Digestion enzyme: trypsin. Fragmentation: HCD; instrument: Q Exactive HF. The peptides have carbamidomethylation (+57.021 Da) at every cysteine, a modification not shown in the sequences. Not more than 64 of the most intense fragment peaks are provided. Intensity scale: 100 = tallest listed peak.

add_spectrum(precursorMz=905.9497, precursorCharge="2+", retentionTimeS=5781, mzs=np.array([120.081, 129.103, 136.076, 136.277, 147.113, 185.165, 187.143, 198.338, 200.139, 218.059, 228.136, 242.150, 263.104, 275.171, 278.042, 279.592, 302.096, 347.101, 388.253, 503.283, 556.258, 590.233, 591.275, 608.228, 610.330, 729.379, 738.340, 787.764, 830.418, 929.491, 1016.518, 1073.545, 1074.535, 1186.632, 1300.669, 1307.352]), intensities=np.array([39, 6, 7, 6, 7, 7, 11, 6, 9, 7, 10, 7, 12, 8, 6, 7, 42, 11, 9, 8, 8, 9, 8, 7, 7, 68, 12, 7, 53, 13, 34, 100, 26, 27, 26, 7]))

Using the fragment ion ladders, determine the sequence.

The precursor's neutral mass is 1809.885 Da, given m/z 905.9497 and charge 2+.

The y series goes from the C-terminus, and its starting value is water plus a proton (19.018):
y1 147.113: +128.095 = K
y2 275.171: +128.058 = Q
y3 388.253: +113.082 = L/I
y4 503.283: +115.030 = D
y6 729.379: +226.096 = maybe E + P; order not shown
y7 830.418: +101.039 = T
y8 929.491: +99.073 = V
y9 1016.518: +87.027 = S
y10 1073.545: +57.027 = G
y11 1186.632: +113.087 = L/I
y12 1300.669: +114.037 = N
Whole peptide (MH+) minus the last y ion: 510.22 = residues not identified by this step

b series, read from the N-terminus, beginning at a proton (1.007):
b2 263.104: +262.097 = maybe D + F, or M + M; order not shown
b(n) 738.340: +475.236 = residues not identified by this step

Joining the ladders at b 263.104 and y 1300.669: 248.13 = maybe F + T; order not shown

Result: [262.097 Da][248.13 Da]NLGSVT[226.096 Da]DLQK, incomplete where a mass is shown. L is written for L/I.

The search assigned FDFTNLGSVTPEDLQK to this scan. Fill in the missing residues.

Gap 262.097 -> FD (262.095)
Gap 248.13 -> FT (248.116)
Gap 226.096 -> PE (226.095)
Peptide mass: 1809.878 Da (calculated).

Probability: 0.99
Assigned peaks: 1073.545 -> y10; 729.379 -> y6; 830.418 -> y7; 120.081 -> immonium F; 1016.518 -> y9; 1186.632 -> y11; 1300.669 -> y12; 929.491 -> y8; 263.104 -> b2; 738.340 -> b6; 228.136 -> int. NL; 200.139 -> int. NL-CO; 388.253 -> y3; 503.283 -> y4; 275.171 -> y2; 608.228 -> b5-NH3; 147.113 -> y1; 242.150 -> int. LQ; 129.103 -> y1-H2O